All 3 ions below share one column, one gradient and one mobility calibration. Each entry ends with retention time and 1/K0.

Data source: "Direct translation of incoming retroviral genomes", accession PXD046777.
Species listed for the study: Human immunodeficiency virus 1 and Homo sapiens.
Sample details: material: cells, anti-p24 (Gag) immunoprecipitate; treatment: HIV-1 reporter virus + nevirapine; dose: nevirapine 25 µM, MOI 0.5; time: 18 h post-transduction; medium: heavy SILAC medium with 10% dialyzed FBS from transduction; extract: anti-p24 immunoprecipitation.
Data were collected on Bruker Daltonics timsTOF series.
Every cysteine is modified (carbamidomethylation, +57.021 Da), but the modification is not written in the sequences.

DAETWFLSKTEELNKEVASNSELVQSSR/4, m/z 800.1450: 34.5 min, 1/K0 0.881
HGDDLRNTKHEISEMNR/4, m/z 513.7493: 6.2 min, 1/K0 0.831
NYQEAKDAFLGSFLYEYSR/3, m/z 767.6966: 33.1 min, 1/K0 0.937